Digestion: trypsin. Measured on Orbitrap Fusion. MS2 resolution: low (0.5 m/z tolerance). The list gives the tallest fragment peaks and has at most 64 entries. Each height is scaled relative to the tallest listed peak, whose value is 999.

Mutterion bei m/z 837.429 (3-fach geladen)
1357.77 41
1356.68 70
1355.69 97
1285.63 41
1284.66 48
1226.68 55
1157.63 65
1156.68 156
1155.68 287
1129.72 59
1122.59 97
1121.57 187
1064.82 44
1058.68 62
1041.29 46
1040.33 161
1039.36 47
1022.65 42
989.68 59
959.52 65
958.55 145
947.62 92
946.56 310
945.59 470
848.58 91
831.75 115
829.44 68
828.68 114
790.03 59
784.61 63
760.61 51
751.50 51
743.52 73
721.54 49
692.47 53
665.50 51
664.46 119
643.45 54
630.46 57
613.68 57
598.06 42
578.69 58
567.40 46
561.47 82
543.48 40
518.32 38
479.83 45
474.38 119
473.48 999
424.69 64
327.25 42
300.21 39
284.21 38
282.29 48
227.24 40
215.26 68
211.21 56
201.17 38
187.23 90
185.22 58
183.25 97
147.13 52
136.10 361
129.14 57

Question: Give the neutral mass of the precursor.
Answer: (m/z − 1.00728) × 3 = 2509.265 Da.

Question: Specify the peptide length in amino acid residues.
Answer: 24 residues.

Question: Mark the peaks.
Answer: y9^2 473.48, y9 945.59, imm. Y 136.10, y9 13C 946.56, y11 1155.68, b11 1121.57, y11 13C 1156.68, b10 958.55, y6 664.46, b11 13C 1122.59, b13 1355.69, y8 848.58, y3^2 187.23, b11^2 561.47, b13 13C 1356.68, b10 13C 959.52, y10 1058.68, y12 1226.68, y1 147.13, y6 13C 665.50, y7 751.50, b12 1284.66, y5 567.40, b12 13C 1285.63, y5^2 284.21

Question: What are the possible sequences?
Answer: {"VGSC[Carbamidomethyl]IDGIGVYYAPLPPSPPPPEK": "99%"}

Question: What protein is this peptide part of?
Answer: Jacalin-related lectin 11 (JAL11, Q5XF82), residues 277 to 300 (shared; other genes: 2).